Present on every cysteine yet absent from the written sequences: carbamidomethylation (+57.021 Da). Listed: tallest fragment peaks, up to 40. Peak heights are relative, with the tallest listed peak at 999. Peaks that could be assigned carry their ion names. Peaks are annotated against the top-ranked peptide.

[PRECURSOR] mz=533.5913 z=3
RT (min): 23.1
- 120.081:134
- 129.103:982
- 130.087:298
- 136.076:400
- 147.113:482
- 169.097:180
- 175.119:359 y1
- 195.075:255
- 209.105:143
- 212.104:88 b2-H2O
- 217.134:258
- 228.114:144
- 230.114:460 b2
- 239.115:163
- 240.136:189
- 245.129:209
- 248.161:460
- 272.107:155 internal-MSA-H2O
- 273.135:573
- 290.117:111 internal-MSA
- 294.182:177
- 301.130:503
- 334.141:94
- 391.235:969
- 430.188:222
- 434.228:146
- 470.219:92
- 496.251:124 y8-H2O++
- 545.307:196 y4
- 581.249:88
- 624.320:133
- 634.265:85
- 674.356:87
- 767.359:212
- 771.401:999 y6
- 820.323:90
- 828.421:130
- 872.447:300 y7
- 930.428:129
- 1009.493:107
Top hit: TQMSAAHTPEQIER (99%)
Elemental formula: C65H107N21O24S | Calculated mass: 1597.7519 Da | Mass error: +0.1 ppm | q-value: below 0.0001 | Organism: Proteus mirabilis | Neutral mass: 1597.752 Da | Residues the ladder does not order: T1-Q2, M3-H7, P9-E10, Q11-E13
Apparently also in the isolation window: HYFADADTK [z=2] - 147.113 -> y1, 248.161 -> y2, 301.130 -> b2, 434.228 -> y4, 634.265 -> b5, 767.359 -> y7, 820.323 -> b7, 930.428 -> y8

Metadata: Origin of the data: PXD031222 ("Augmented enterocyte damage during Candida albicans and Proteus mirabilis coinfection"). The study's record names Candida albicans and Proteus mirabilis HI4320. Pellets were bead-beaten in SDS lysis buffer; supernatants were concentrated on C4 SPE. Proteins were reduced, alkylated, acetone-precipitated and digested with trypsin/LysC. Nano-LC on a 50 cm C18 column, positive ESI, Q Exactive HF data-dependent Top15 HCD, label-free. The proteins underwent trypsin digestion. Mass spectrometer: Q Exactive HF.